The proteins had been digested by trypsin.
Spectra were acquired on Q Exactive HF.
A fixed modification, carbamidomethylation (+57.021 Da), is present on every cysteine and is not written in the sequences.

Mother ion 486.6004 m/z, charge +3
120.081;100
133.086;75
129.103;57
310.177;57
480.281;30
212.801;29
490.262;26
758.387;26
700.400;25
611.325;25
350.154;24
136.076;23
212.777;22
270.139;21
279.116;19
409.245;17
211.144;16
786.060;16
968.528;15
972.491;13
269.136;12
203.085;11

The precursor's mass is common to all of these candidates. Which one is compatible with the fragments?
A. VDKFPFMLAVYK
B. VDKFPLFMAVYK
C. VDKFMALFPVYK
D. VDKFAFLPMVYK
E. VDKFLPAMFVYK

B fits best. Count the b and y ions that match: 5 for A, 8 for B, 4 for C, 4 for D and 6 for E.

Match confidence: 99%
Explained peaks: F immonium at 120.081, y1-H2O at 129.103, Y immonium at 136.076, int MA at 203.085, int PL at 211.144, int FM at 279.116, y2 at 310.177, int FMA at 350.154, y3 at 409.245, y4 at 480.281, b4 at 490.262, y5 at 611.325, b6 at 700.400, y6 at 758.387, y8 at 968.528